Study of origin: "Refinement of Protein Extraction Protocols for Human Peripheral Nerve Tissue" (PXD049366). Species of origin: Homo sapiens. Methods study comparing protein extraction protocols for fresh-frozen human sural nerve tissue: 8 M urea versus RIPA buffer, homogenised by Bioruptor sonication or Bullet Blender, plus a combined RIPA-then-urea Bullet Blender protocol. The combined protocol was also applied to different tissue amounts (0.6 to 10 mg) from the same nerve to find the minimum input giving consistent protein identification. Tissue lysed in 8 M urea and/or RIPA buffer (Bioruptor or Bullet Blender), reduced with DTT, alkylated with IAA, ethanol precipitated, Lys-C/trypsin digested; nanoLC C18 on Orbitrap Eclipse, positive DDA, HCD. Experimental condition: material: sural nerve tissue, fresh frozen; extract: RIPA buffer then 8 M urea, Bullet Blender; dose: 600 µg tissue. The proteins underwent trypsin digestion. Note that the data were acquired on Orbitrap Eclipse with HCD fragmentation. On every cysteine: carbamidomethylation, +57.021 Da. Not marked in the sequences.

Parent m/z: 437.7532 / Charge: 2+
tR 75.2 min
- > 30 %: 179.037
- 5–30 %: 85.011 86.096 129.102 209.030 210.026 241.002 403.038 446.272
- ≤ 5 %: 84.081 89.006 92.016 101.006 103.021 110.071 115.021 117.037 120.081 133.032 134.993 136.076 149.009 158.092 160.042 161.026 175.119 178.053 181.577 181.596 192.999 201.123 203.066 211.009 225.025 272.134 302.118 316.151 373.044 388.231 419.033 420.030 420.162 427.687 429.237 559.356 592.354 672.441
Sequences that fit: {"SDLLSAIR": "90%"}
Mass error: -0.2 ppm
Share of listed intensity explained: 12%
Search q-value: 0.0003
Protein: Actin-binding protein WASF2 (WASF2, Q9Y6W5)
Protein positions: 438-445
Protein's organism: Homo sapiens
Stretches of unproven order: S1-D2, S5-I7
Labelled peaks: immonium L/I (86.096), y4 (446.272), y1 (175.119), y5 (559.356), b3 (316.151), y6 (672.441), b4 (429.237), b2 (203.066), y1-NH3 (158.092)